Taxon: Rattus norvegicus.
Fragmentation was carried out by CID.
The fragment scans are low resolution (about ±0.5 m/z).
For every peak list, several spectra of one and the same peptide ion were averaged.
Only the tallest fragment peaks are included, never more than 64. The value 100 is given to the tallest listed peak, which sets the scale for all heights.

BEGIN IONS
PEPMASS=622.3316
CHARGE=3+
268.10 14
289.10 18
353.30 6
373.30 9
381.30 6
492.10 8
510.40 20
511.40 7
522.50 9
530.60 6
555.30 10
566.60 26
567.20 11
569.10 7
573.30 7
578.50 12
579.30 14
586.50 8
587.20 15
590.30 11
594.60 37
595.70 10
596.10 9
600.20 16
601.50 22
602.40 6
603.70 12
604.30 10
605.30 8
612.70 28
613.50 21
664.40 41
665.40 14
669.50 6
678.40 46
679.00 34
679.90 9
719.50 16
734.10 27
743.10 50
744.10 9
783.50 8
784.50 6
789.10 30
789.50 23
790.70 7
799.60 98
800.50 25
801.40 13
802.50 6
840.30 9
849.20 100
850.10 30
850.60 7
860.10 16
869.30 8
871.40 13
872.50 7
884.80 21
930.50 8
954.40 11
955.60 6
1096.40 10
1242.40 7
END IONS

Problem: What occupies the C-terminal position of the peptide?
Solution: The residue is lysine (K).

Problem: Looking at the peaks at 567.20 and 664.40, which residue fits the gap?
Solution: Delta = 97.20; match: proline (P) (residue mass 97.05).

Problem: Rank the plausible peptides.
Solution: PAVLEIPSKEHPYDAAK
P(correct): 99%

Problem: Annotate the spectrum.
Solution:
mz,ion
289.10,y3
567.20,y5
664.40,y6
930.50,y8
573.30,y10++
678.40,y12++
743.10,y13++
799.60,y14++
849.20,y15++
566.60,y15+++
884.80,y16++
590.30,y16+++
268.10,b3
381.30,b4
510.40,b5
601.50,b11++
789.10,b14++
860.10,b16++
783.50,y7-H2O
669.50,y12-H2O++
734.10,y13-H2O++
353.30,a4
511.40,b5 iso1
665.40,y6 iso1

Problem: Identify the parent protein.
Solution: V-type proton ATPase subunit F (Atp6v1f, P50408), residues 86 to 102.

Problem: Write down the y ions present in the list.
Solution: y3, y5, y6, y8, y10, y12, y13, y14, y15 and y16.